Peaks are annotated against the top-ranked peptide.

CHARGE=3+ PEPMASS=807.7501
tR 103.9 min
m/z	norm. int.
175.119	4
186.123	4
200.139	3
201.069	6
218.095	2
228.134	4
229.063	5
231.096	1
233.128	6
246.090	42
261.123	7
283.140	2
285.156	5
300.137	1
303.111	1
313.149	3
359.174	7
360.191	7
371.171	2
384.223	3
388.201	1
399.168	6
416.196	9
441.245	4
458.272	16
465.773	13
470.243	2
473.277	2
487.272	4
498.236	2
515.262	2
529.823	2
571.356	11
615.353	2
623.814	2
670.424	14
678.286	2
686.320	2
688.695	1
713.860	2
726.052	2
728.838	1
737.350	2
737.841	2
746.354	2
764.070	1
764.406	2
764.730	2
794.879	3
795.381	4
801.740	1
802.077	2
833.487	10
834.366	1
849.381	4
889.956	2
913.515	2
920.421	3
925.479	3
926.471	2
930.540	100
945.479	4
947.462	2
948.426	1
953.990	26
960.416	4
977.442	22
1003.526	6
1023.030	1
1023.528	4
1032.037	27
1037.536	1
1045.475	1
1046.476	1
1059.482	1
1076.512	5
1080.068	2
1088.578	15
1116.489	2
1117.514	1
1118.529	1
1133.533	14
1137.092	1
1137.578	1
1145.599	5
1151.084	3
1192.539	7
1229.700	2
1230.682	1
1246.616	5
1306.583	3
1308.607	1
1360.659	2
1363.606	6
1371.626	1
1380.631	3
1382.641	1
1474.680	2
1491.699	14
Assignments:
y1 +R: 175.119
y4 +PSV: 458.272
y5 +L: 571.356
y6 +V: 670.424
y7 +Y: 833.487
y8 +P: 930.540
y8^2: 465.773
y9^2 +K: 529.823
y11 +NG: 1229.700
y11^2: 615.353
y15^2: 889.956
y16^2 +A: 925.479
y17^2 +G: 953.990
y18^2 +V: 1003.526
y19^2 +G: 1032.037
y20^2 +L: 1088.578
y20^3: 726.052
y21^2 +N: 1145.599
y21^3: 764.070
b2 +MN: 246.090
b3 +L: 359.174
b4 +G: 416.196
b5 +V: 515.262
b11: 1192.539
b12 +N: 1306.583
b13 +G: 1363.606
b14 +K: 1491.699
b14^2: 746.354
b15^2 +P: 794.879
y4-NH3: 441.245
y8-NH3: 913.515
y19-H2O^2: 1023.030
y19-NH3^2: 1023.528
y20-NH3^2: 1080.068
y21-NH3^2: 1137.092
b2-NH3: 229.063
b4-NH3: 399.168
b5-NH3: 498.236
b14-NH3: 1474.680
b14-H2O^2: 737.350
b14-NH3^2: 737.841
a2: 218.095
a4: 388.201
a5: 487.272
parent-H2O^3: 801.740
parent-NH3^3: 802.077
int GK: 186.123
int NL-CO: 200.139
int NL: 228.134
int PY-CO: 233.128
int PY: 261.123
int NLG: 285.156
int PYV: 360.191
int NLGV: 384.223
int PYVL: 473.277
y21^3 M+1: 764.406
b15^2 M+1: 795.381
Assignment: MNLGVGAYRDDNGKPYVLPSVR
Confidence in the match: 0.99
Modifications: none | Elemental formula: C106H169N31O32S | Matched intensity: 79% | Measured neutral mass: 2420.228 Da | Order taken from the database: Y8-D11, P19-V21

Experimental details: Species in the dataset: Homo sapiens and Mus musculus. Protease for the digest: trypsin. Spectra from Q Exactive.